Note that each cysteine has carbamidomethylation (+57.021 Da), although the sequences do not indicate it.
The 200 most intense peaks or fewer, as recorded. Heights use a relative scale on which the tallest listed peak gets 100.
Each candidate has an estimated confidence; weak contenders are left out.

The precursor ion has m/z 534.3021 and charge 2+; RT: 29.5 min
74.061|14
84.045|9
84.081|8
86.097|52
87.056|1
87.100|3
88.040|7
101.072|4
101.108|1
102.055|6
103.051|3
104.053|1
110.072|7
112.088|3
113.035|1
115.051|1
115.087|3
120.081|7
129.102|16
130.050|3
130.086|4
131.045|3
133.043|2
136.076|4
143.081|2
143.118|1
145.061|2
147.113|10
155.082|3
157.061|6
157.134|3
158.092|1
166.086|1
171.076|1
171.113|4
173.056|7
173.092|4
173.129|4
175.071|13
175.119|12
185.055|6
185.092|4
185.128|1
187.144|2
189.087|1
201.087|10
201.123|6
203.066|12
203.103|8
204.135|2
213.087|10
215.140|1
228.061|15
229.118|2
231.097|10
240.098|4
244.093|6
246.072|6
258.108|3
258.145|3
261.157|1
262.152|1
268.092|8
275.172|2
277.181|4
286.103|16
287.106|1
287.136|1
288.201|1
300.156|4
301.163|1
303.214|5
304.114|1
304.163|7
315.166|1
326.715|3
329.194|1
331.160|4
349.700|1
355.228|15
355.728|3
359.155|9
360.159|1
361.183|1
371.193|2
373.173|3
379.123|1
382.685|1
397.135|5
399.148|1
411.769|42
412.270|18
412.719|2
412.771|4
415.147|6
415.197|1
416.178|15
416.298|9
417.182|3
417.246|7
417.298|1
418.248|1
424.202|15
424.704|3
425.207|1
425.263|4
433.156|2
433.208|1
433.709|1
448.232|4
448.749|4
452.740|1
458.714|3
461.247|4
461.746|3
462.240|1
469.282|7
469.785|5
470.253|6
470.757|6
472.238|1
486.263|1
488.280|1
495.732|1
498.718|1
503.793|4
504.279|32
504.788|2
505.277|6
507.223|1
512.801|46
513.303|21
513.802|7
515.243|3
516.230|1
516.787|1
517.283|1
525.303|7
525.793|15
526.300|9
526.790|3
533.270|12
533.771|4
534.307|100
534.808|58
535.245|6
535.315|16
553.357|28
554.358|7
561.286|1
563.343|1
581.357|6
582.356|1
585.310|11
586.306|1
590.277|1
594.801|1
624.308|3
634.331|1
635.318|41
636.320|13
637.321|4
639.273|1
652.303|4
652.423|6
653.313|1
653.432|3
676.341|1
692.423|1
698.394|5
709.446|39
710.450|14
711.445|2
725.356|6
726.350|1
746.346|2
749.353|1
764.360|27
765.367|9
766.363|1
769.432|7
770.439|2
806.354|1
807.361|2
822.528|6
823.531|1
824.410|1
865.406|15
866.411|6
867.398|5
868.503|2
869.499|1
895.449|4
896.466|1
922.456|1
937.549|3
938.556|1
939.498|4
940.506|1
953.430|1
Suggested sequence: (+43.01)-SDLGVHLRK, probability 99%
Molecular formula: C45H78N16O14; Calculated mass: 1066.5883 Da; Mass error: +1.2 ppm; Backbone bonds with an ion: 8 of 8; From protein: Transcriptional repressor CTCF (CTCF, P49711); Location: 450-458; Organism: Homo sapiens; Order not shown by the fragments: none
Interpreted peaks:
mz,ion
84.081,immonium K-NH3
86.097,immonium L/I
87.100,immonium L/I 13C
88.040,immonium D
101.108,immonium K
103.051,a1+
110.072,immonium H
112.088,immonium R-NH3
129.102,y1-H2O+
130.086,y1-NH3+
131.045,b1+
147.113,y1+
228.061,b2-H2O+
246.072,b2+
277.181,y4++
303.214,y2+
326.715,y5++
331.160,a3+
355.228,y6++
355.728,y6++ 13C
359.155,b3+
360.159,b3+ 13C
411.769,y7++
412.270,y7++ 13C
412.771,y7++ 13C2
416.178,b4+
416.298,y3+
417.182,b4+ 13C
417.298,y3+ 13C
452.740,b8-NH3++
461.247,b8++
461.746,b8++ 13C
469.282,y8++
469.785,y8++ 13C
515.243,b5+
525.303,p-H2O++
525.793,p-NH3++
526.300,p-NH3++ 13C
553.357,y4+
554.358,y4+ 13C
624.308,a6+
652.303,b6+
652.423,y5+
653.432,y5+ 13C
692.423,y6-NH3+
709.446,y6+
710.450,y6+ 13C
822.528,y7+
823.531,y7+ 13C
937.549,y8+
938.556,y8+ 13C

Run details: The analysed material came from Homo sapiens. Sample conditions: strain: U2OS; treatment: hydroxyurea; time: 2 h; extract: His10-SUMO-2 conjugate purification (denaturing). Enzymatic digestion was performed using trypsin. Peptides were fragmented with HCD.